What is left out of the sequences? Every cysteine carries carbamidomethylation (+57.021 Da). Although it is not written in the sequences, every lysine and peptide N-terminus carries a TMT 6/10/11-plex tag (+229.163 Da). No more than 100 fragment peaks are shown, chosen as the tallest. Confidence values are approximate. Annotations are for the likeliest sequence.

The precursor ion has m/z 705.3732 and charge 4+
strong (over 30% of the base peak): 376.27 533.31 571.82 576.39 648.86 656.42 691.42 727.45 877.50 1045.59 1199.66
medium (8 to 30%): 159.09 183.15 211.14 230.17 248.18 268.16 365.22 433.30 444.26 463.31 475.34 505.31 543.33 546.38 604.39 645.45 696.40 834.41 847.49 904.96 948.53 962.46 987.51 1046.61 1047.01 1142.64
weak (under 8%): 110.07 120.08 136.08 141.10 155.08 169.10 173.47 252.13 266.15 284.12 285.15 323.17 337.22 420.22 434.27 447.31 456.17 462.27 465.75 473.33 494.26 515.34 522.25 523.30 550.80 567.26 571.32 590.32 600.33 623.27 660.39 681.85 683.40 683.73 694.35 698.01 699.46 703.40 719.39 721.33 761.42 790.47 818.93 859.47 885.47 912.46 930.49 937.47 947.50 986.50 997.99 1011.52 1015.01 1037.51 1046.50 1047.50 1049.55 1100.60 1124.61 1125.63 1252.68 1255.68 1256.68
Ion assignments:
159.09	W immonium
230.17	tag ion
284.12	int. PAD
376.27	y1
444.26	b2
456.17	int. PADGD
475.34	y2
515.34	a3
543.33	b3
604.39	y3
656.42	b4
698.01	y15 3+
699.46	a5
727.45	b5
761.42	y9 2+
790.47	y4
818.93	y10 2+
847.49	y5
885.47	b13 2+
904.96	y12 2+
962.46	y13 2+
986.50	b15 2+
997.99	y14 2+
1015.01	b16 2+
1037.51	y15-H2O 2+
1049.55	y7
Peptide call: VDVLAPADGDDKDSN[Deamidated]GWEVK
Posterior probability: 0.95
Mods: deamidation on N15
Molecular formula: C115[13C]12H199N26[15N]3O42
Monoisotopic mass: 2817.4641 Da
Precursor mass error: -0.1 ppm
Bond coverage: 15 of 19
Organism: Chaetomium thermophilum
Residues the ladder does not order: V1-D2, G9-D10, K12-D13, S14-N15

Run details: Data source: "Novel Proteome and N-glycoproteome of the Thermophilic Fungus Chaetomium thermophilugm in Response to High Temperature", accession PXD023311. In terms of species, the sample is from Thermochaetoides thermophila. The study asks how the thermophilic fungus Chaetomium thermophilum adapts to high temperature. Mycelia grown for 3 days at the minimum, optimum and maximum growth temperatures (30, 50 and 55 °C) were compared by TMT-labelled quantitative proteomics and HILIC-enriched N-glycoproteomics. Enzyme: trypsin. Fragmentation: HCD; instrument: Q Exactive Plus.